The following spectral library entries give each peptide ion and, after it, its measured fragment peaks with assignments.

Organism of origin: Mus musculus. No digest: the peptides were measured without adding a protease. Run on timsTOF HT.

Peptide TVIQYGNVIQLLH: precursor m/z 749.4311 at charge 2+
1) 201.123;92 = b(2)
2) 242.148;333 = internal IQ
3) 264.129;53
4) 269.159;68 = y(2)
5) 314.205;316 = b(3)
6) 335.131;95
7) 341.218;122 = internal VIQ
8) 355.235;101 = internal IQL
9) 382.245;246 = y(3)
10) 384.240;90
11) 405.212;186 = internal IQY
12) 406.210;85
13) 414.269;97 = a(4)
14) 424.255;74 = b(4)-H2O
15) 432.249;68
16) 434.205;60 = internal YGNV
17) 442.270;405 = b(4)
18) 454.301;63 = internal VIQL
19) 492.243;58
20) 492.294;66 = y(4)-H2O
21) 493.277;111 = y(4)-NH3
22) 500.216;81
23) 510.304;579 = y(4)
24) 512.283;55
25) 517.243;97
26) 528.796;72 = y(9)++
27) 532.277;98
28) 545.235;333
29) 559.254;56
30) 562.261;102
31) 577.334;156 = a(5)
32) 583.820;195
33) 584.321;302
34) 587.325;81 = b(5)-H2O
35) 592.826;174 = y(10)++
36) 593.335;67
37) 605.328;139 = b(5)
38) 608.337;145
39) 623.389;772 = y(5)
40) 625.366;167
41) 632.350;59
42) 640.847;52 = y(11)-NH3++
43) 644.346;99 = b(6)-H2O
44) 649.366;237 = y(11)++
45) 658.321;209
46) 675.348;130
47) 687.373;72
48) 722.459;134 = y(6)
49) 738.452;154
50) 779.671;72
51) 780.184;85
52) 786.388;67
53) 788.430;199
54) 803.401;54
55) 830.522;54
56) 836.499;227 = y(7)
57) 875.472;69 = b(8)
58) 893.521;999 = y(8)
59) 901.519;78
60) 945.999;68
61) 1056.582;917 = y(9)
62) 1167.613;144 = y(10)-NH3
63) 1184.640;334 = y(10)
64) 1298.729;81
Probability: 0.99

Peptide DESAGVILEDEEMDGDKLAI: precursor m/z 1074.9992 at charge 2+
1) 314.095;60 = b(3)-H2O
2) 344.108;51
3) 385.135;143 = b(4)-H2O
4) 403.142;56
5) 403.150;58 = b(4)
6) 413.196;44
7) 428.249;128 = internal DKLA
8) 444.319;126 = y(4)
9) 460.167;400 = b(5)
10) 513.238;46
11) 531.241;265 = a(6)
12) 541.222;122 = b(6)-H2O
13) 559.237;999 = b(6)
14) 560.257;68
15) 616.369;67 = y(6)
16) 617.368;76
17) 654.311;169 = b(7)-H2O
18) 672.321;558 = b(7)
19) 731.395;279 = y(7)
20) 785.401;398 = b(8)
21) 786.417;49
22) 801.075;51
23) 862.440;118 = y(8)
24) 879.990;47
25) 899.401;40
26) 908.379;43 = b(17)-H2O++
27) 914.445;119 = b(9)
28) 917.895;46
29) 927.864;48
30) 944.550;45
31) 944.562;42
32) 946.750;44
33) 952.898;59
34) 953.411;63
35) 953.966;45
36) 960.435;57
37) 973.926;231 = b(18)++
38) 991.481;63 = y(9)
39) 1009.451;316 = b(19)++
40) 1009.949;446 = b(19)++ M+1
41) 1015.438;62
42) 1030.467;47
43) 1044.585;115
44) 1045.131;54
45) 1049.721;68
46) 1051.792;71
47) 1065.993;158 = prec-H2O++
48) 1067.589;69
49) 1070.966;40
50) 1072.843;50
51) 1076.659;48
52) 1076.965;47
53) 1094.368;58
54) 1124.681;44
55) 1129.678;49
56) 1130.001;47
57) 1146.538;46
58) 1191.042;41
59) 1204.240;45
60) 1208.744;53
61) 1210.335;40
62) 1236.554;50
63) 1352.299;54
64) 1478.667;77
Probability: 0.99

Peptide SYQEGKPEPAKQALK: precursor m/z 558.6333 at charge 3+
1) 223.105;699 = a(2)
2) 240.097;53
3) 251.102;130 = b(2)
4) 297.151;52
5) 378.242;90 = y(7)++
6) 378.745;115
7) 379.175;49
8) 383.203;57
9) 408.184;43
10) 417.191;67
11) 417.572;50
12) 425.216;66
13) 425.267;63
14) 442.269;81 = y(4)-NH3
15) 459.300;42 = y(4)
16) 463.596;49
17) 469.266;249
18) 469.594;353
19) 469.612;43
20) 470.255;95
21) 470.604;54
22) 475.265;69
23) 475.271;43 = y(13)+++
24) 475.601;205
25) 491.293;214 = y(9)++
26) 504.593;67
27) 508.199;93 = b(4)
28) 517.941;48
29) 518.280;82
30) 518.958;47
31) 529.624;152 = y(14)+++
32) 530.260;47
33) 530.293;174
34) 541.263;66
35) 552.963;46 = prec-NH3+++
36) 553.628;115
37) 575.296;43
38) 583.852;246 = y(11)++
39) 587.389;131 = y(5)
40) 609.372;43 = internal PAKQAL
41) 621.825;47
42) 638.308;56
43) 639.362;185 = y(12)-H2O++
44) 639.874;66
45) 642.331;45
46) 648.370;631 = y(12)++
47) 648.863;196
48) 652.295;57
49) 653.295;69
50) 658.427;83 = y(6)
51) 669.321;79
52) 703.399;218 = y(13)-H2O++
53) 703.892;366 = y(13)-NH3++
54) 704.391;627
55) 712.401;999 = y(13)++
56) 712.415;186
57) 755.480;354 = y(7)
58) 764.388;46 = b(14)++
59) 794.940;43
60) 837.479;45
61) 885.513;46
62) 919.420;61 = b(8)
63) 981.575;302 = y(9)
64) 981.593;100
Probability: 0.99

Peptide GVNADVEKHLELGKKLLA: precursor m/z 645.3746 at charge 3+
1) 314.179;211
2) 427.299;94 = y(4)-NH3
3) 444.320;132 = y(4)
4) 466.734;103 = b(9)-H2O++
5) 520.296;103
6) 555.337;105
7) 556.023;109
8) 558.660;99
9) 561.364;134 = y(10)++
10) 578.339;105
11) 580.887;99
12) 581.308;93
13) 581.376;139
14) 581.854;89
15) 584.933;155
16) 587.669;115
17) 588.337;112
18) 593.343;190 = y(16)+++
19) 593.354;291
20) 593.666;139
21) 594.013;493
22) 596.805;91 = b(11)++
23) 612.821;101
24) 616.023;310
25) 624.021;88
26) 625.402;109 = y(11)++
27) 626.371;100 = y(17)+++
28) 626.714;101
29) 629.435;144 = y(6)
30) 630.695;88
31) 635.320;98
32) 639.700;260 = prec-NH3+++
33) 657.327;116
34) 677.855;130
35) 679.910;102
36) 686.930;93
37) 705.374;96
38) 708.884;87
39) 722.390;108
40) 732.908;148
41) 739.467;123 = y(13)++
42) 742.523;198 = y(7)
43) 742.901;147
44) 774.954;96
45) 782.512;88
46) 787.971;93 = y(14)-H2O++
47) 788.445;209
48) 793.430;138
49) 796.970;208 = y(14)++
50) 797.490;243
51) 811.468;154
52) 832.480;181
53) 832.493;257 = y(15)++
54) 844.990;366
55) 845.475;117
56) 880.519;115 = y(16)-H2O++
57) 881.001;136 = y(16)-NH3++
58) 881.501;166 = y(16)-NH3++ M+1
59) 889.513;707 = y(16)++
60) 890.017;999 = y(16)++ M+1
61) 894.989;96
62) 895.501;131
63) 923.538;155
64) 984.679;92
Probability: 0.99